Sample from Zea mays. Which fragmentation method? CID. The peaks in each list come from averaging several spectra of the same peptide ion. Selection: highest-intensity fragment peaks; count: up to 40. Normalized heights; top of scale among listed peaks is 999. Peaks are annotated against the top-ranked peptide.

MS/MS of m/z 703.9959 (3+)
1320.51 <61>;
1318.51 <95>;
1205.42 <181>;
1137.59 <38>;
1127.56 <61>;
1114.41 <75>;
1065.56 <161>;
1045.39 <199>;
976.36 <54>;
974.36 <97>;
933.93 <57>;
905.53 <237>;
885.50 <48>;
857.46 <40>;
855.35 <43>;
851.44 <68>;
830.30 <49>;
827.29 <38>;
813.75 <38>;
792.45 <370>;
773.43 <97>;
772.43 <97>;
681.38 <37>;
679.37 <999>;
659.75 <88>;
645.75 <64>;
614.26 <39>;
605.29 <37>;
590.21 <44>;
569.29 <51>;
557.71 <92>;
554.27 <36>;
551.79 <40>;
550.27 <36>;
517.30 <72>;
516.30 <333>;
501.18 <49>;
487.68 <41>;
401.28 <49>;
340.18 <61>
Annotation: {"y(3)": 401.28, "y(4)": 516.30, "y(5)": 679.37, "y(5)²⁺": 340.18, "y(6)": 792.45, "y(7)": 905.53, "y(8)": 1065.56, "b(7)": 827.29, "b(8)": 974.36, "b(8)²⁺": 487.68, "b(9)": 1045.39, "b(10)": 1205.42, "b(11)": 1318.51, "b(11)²⁺": 659.75, "b(14)²⁺": 855.35, "internal C[Carbamidomethyl]LLY": 550.27, "y(4) isotope": 517.30}
Putative peptide: DEGLHC[Carbamidomethyl]DFAC[Carbamidomethyl]LLYDLLR (prob. 0.99)
Modifications: carbamidomethylation on C6 and carbamidomethylation on C10 | Calculated mass: 2108.9659 Da | Matched intensity: 71% | Cleavages seen: 8 of 16 | Stretches of unproven order: D1-D7, L15-R17